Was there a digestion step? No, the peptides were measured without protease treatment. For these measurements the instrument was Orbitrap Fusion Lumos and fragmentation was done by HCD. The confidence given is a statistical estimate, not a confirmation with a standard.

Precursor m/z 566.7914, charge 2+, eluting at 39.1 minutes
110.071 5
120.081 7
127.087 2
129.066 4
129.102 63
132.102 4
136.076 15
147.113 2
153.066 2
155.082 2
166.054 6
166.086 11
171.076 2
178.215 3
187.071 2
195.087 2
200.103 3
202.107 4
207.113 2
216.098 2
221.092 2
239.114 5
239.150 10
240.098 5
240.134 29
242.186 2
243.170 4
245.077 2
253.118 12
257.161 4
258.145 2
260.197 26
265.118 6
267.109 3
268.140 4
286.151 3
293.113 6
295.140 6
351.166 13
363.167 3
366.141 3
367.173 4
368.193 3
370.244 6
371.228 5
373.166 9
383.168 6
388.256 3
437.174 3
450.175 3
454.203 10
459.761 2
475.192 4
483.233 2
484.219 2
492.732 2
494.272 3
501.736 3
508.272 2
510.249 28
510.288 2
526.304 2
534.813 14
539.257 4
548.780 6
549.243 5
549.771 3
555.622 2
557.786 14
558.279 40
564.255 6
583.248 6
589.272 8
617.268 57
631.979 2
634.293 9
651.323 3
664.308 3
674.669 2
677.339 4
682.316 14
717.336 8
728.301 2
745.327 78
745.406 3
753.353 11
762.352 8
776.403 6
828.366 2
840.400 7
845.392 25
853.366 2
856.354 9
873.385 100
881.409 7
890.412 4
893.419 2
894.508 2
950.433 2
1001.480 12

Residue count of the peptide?
A total of 9 residues.

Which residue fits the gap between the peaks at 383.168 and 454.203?
The two peaks differ by 71.035; this matches alanine (A), residue mass 71.037.

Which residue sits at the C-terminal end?
Leucine or isoleucine, L/I.

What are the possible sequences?
[-17.0265]-QRDAYQQKL
P(correct): 99%

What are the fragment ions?
* 132.102 = y1
* 260.197 = y2
* 388.256 = y3
* 268.140 = b2
* 383.168 = b3
* 454.203 = b4
* 617.268 = b5
* 745.327 = b6
* 373.166 = b6^2
* 873.385 = b7
* 1001.480 = b8
* 242.186 = y2-18
* 243.170 = y2-17
* 370.244 = y3-18
* 371.228 = y3-17
* 366.141 = b3-17
* 437.174 = b4-17
* 728.301 = b6-17
* 856.354 = b7-17
* 492.732 = b8-17^2
* 589.272 = a5
* 717.336 = a6
* 845.392 = a7
* 557.786 = p-18^2
* 558.279 = p-17^2
* 187.071 = internal DA
* 257.161 = internal QK
* 363.167 = internal AYQ
* 136.076 = immonium Y

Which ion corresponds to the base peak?
Assignment for m/z 873.385: b7, i.e. the first 7 residues (QRDAYQQ), charge 1+.

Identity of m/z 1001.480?
The ion observed at m/z 1001.480 is b8. It represents the first 8 residues (QRDAYQQK), charge 1+.